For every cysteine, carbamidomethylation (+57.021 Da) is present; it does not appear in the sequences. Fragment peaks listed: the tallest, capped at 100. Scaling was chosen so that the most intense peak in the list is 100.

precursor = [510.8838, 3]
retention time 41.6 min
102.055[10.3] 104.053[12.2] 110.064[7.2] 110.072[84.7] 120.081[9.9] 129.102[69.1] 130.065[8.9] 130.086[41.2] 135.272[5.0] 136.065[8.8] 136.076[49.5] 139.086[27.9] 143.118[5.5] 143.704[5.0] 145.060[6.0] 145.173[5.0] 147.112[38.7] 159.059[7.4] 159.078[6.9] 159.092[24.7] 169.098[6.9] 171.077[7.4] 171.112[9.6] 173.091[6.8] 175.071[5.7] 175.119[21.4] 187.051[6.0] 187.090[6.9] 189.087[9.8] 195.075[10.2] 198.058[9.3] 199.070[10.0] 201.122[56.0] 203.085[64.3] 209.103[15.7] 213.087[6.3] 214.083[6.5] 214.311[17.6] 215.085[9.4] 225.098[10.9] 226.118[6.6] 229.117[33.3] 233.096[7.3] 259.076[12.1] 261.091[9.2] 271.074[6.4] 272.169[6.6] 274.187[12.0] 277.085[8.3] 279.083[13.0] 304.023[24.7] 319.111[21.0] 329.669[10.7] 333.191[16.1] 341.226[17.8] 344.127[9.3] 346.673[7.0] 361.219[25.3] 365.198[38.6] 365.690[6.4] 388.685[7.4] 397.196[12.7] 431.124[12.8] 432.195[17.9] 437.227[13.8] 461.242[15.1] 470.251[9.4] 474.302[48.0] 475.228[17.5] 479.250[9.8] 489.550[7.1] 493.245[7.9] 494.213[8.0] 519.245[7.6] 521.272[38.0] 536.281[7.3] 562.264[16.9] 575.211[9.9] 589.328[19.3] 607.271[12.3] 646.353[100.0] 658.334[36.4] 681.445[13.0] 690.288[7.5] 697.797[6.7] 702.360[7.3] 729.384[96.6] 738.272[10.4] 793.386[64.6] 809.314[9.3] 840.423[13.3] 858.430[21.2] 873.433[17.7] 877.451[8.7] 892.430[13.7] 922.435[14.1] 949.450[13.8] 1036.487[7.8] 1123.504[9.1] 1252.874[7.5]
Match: M[Oxidation]MESSGYAHSTWK
Assignment confidence: 50%
Other contenders: MM[Oxidation]ESSGYAHSTWK [45%]
Fragment ions (first sequence): imm E (102.055); imm M (104.053); imm H (110.072); y1-H2O (129.102); y1-NH3 (130.086); imm Y (136.076); y1 (147.112); imm W (159.092); b2-CH4SO (215.085); b2 (279.083); y5++ (329.669); y2 (333.191); b3-CH4SO (344.127); y8++ (475.228); precursor-CH4SO+++ (489.550); y4 (521.272); y10++ (562.264); b6-CH4SO (575.211); y5 (658.334); b7-CH4SO (738.272); b8-CH4SO (809.314); y7 (892.430); y8 (949.450); y9 (1036.487); y10 (1123.504)
Likely also present: VEM[Oxidation]GDLSVR (2+), giving y1 (175.119); b2 (229.117); y2 (274.187); y3 (361.219); y4 (474.302); y5 (589.328); y6 (646.353); y7 (793.386); y8 (922.435)

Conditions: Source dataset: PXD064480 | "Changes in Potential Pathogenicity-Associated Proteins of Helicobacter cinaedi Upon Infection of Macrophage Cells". Derived from Helicobacter cinaedi CCUG 18818 = ATCC BAA-847. Sample conditions: strain: ATCC BAA-847. The proteins had been digested by trypsin. Acquisition was done on Q Exactive HF.